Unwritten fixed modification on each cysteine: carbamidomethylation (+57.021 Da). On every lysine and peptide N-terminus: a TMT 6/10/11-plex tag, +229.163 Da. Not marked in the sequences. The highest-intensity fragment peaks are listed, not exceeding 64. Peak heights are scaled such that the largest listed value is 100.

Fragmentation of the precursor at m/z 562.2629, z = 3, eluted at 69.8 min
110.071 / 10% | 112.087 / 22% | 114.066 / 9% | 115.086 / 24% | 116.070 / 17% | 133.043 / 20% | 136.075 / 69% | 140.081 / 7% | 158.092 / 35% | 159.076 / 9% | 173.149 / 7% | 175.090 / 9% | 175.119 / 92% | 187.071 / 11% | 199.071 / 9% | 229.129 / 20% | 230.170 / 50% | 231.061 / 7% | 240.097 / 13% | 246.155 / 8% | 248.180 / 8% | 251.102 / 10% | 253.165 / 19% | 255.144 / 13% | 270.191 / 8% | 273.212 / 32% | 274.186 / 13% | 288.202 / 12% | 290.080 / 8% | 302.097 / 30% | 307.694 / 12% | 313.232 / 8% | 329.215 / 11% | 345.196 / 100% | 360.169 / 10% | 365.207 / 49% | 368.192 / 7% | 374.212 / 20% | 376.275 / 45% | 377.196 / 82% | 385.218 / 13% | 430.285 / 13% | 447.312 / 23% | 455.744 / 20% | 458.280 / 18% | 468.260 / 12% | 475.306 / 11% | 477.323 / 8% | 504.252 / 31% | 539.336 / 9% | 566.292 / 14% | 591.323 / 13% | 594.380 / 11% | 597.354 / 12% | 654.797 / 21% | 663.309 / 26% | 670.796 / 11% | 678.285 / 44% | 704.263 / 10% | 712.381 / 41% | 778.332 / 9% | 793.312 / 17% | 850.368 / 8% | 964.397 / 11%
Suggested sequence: DIRDYN(deam)DADMAR
How sure: 99%
PTMs: deamidation on N6
Formula: C66[13C]4H110N19[15N]O26S
Calculated monoisotopic mass: 1683.7725 Da
Intensity explained: 62%
Cleavages seen: 9 of 11
Protein: LRP chaperone MESD (MESD, Q14696)
Residues: 54-65
Measured neutral mass: 1683.767 Da
Order taken from the database: D7-D9
Peak labels:
- 112.087: imm. R-NH3
- 136.075: imm. Y
- 158.092: y1-NH3
- 159.076: internal-DA-CO
- 175.119: y1
- 187.071: internal-DA
- 229.129: y2-NH3
- 230.170: whole tag
- 231.061: internal-N(deam)D
- 246.155: y2
- 270.191: internal-IR
- 302.097: internal-N(deam)DA
- 307.694: b3 2+
- 345.196: b1
- 360.169: y3-NH3
- 365.207: b4 2+
- 377.196: y3
- 385.218: internal-IRD
- 430.285: a2
- 458.280: b2
- 504.252: b6 2+
- 597.354: b3-NH3
- 654.797: b9 2+
- 670.796: y11 2+
- 678.285: y6
- 712.381: b4-NH3
- 793.312: y7

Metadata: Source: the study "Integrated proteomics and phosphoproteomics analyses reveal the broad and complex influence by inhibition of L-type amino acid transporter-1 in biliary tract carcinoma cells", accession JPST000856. The origin of the sample is Homo sapiens. Digestion of the proteins employed trypsin. Instrument: Q Exactive.